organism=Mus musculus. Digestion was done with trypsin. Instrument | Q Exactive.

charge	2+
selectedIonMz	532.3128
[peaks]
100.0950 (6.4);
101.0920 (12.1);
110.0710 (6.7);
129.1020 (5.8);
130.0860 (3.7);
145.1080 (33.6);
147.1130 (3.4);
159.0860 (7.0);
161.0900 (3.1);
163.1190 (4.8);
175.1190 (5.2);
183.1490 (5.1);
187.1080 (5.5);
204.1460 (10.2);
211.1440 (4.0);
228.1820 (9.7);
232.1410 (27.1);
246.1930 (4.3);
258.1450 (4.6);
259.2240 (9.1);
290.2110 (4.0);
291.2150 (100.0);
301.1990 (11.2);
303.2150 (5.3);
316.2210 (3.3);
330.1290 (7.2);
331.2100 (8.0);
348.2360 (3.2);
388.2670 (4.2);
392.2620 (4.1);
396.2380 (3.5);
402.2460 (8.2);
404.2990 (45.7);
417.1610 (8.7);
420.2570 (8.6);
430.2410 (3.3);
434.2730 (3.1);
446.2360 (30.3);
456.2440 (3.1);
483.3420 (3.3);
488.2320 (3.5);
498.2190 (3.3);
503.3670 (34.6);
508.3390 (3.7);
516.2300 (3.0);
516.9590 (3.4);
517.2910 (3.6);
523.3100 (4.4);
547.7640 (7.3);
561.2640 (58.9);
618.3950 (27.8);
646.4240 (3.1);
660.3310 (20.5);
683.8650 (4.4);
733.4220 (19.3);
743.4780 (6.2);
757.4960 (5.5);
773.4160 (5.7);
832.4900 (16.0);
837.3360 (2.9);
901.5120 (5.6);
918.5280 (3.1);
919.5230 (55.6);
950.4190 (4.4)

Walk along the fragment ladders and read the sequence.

A neutral mass of 1062.611 Da follows from the precursor at m/z 532.3128 with charge 2+.

The y ions, taken from the C-terminus, build up from water plus a proton (19.018):
y1 291.2150: +272.1972 = K(+144.10)
y2 404.2990: +113.0840 = L/I
y3 503.3670: +99.0680 = V
y4 618.3950: +115.0280 = D
y5 733.4220: +115.0270 = D
y6 832.4900: +99.0680 = V
Going from the last y ion to the whole peptide (MH+): 231.13 = S with the terminal +144.10

In the b series, reading runs from the N-terminus and begins at a proton (1.007):
b1 232.1410: +231.1337 = S with the terminal +144.10
b2 331.2100: +99.0690 = V
b3 446.2360: +115.0260 = D
b4 561.2640: +115.0280 = D
b5 660.3310: +99.0670 = V
b6 773.4160: +113.0850 = L/I
Delta (MH+ - H2O - last b): 272.19 = K(+144.10)

The spectrum matches [+144.1021]-SVDDVIK[+144.1021], whose calculated mass is 1062.616 Da. The steps do not tell L from I, so the letters chosen there are not shown by the ladders.

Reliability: 0.99
Peak assignments: 145.1080 cleaved tag, 204.1460 a1, 232.1410 b1, 291.2150 y1, 303.2150 a2, 330.1290 VDD internal, 331.2100 b2, 404.2990 y2, 446.2360 b3, 503.3670 y3, 523.3100 prec-H2O 2+, 561.2640 b4, 618.3950 y4, 660.3310 b5, 733.4220 y5, 773.4160 b6, 832.4900 y6